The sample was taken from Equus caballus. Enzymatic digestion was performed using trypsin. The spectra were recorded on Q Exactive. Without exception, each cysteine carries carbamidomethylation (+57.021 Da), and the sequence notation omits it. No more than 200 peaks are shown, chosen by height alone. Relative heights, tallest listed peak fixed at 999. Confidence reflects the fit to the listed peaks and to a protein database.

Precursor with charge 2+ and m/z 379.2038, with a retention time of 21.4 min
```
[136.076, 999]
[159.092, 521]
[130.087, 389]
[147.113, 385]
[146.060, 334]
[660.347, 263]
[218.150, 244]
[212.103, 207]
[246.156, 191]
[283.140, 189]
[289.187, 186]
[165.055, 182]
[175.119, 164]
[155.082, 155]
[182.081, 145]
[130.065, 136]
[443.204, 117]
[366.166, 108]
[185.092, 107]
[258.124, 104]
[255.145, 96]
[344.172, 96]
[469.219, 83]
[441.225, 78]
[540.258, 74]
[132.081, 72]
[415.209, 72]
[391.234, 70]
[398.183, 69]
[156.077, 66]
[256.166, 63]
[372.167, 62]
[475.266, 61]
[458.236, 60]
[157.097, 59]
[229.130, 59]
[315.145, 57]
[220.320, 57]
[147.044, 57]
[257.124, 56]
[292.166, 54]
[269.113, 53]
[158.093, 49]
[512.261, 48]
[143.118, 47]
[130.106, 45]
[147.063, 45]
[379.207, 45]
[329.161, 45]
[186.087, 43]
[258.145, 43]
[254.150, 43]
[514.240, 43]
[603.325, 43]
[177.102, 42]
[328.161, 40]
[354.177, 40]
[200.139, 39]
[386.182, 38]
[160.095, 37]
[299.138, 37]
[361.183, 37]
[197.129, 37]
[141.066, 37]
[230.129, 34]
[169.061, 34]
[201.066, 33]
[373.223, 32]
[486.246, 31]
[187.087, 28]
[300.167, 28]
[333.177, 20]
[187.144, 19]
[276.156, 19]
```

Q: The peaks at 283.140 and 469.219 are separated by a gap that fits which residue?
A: Peak-to-peak difference 186.079; matches tryptophan (W), residue mass 186.079.

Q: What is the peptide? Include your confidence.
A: {"PGGAWAAK": 0.99}

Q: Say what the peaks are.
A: 159.092 Imm-W | 130.087 y1-NH3 | 147.113 y1 | 660.347 y7 | 218.150 y2 | 212.103 b3 | 283.140 b4 | 289.187 y3 | 155.082 b2 | 255.145 a4 | 469.219 b5 | 441.225 a5 | 540.258 b6 | 372.167 internal GGAW | 475.266 y4 | 458.236 y4-NH3 | 315.145 internal GAW | 512.261 a6 | 329.161 internal AWA | 186.087 internal GGA | 603.325 y6 | 200.139 y2-H2O | 386.182 internal GAWA | 160.095 Imm-W iso1

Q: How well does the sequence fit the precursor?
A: Calculated m/z 379.2032 implies an error of +1.5 ppm.